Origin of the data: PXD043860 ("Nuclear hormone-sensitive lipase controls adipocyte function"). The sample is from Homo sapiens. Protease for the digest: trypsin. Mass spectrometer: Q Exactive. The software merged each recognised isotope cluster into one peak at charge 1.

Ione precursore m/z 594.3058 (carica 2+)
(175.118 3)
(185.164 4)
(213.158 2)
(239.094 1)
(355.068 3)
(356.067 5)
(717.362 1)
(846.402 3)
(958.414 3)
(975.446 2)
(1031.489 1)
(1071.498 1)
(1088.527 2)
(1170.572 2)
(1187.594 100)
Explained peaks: y(1) (175.118); a(2) (185.164); b(2) (213.158); y(5) (717.362); y(6) (846.402); y(7)-NH3 (958.414); y(7) (975.446); y(8)-NH3 (1071.498); y(8) (1088.527); precursor (1187.594)
Leading candidate: VLEEEEQRR - 99%
Modified residues: none
Formula: C48H82N16O19
Theoretical neutral mass: 1186.5942 Da
Mass error: +2.4 ppm
Cleavages seen: 5 of 8
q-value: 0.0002
Protein match: Caldesmon (CALD1, Q05682)
Residues: 578-586